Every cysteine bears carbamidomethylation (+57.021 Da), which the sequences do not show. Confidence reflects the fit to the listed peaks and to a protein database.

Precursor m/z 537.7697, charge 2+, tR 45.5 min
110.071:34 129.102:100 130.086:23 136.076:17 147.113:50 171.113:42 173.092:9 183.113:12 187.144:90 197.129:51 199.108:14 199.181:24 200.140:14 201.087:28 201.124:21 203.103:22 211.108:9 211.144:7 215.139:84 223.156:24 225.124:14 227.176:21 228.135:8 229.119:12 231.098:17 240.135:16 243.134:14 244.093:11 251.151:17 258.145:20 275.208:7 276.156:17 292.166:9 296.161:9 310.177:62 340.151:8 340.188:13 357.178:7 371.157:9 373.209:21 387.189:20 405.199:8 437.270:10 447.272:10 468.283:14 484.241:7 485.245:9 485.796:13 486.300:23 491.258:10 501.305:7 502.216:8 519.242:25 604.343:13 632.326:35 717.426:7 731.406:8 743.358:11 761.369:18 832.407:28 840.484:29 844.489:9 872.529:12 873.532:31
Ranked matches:
* ELAELNEEK (0.99)
Modifications: none; Elemental formula: C45H75N11O19; Monoisotopic mass: 1073.5241 Da; Explained intensity: 36%; Bond coverage: 7 of 8; Protein: Chaperone protein ClpB (clpB, Q8RHQ8); Position in protein: 445-453; Order not fixed by the main ion series: E1-L2
Peak labels: {"y1-H2O": 129.102, "y1-NH3": 130.086, "y1": 147.113, "a2": 215.139, "b2-H2O": 225.124, "b2": 243.134, "y2-H2O": 258.145, "y2": 276.156, "b3-H2O": 296.161, "int. ELN": 357.178, "y3-H2O": 387.189, "y3": 405.199, "y4-NH3": 502.216, "y4": 519.242, "y5": 632.326, "y6-H2O": 743.358, "y6": 761.369, "y7": 832.407}

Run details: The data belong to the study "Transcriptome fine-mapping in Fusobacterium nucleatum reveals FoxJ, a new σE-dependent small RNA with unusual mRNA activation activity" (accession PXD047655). This sample is of Fusobacterium nucleatum subsp. nucleatum ATCC 23726 origin. Conditions of this sample: strain: ATCC 23726; material: cells; genome: NZ_CP028109.1. The digest was prepared with trypsin. Acquisition: HCD on Orbitrap Fusion.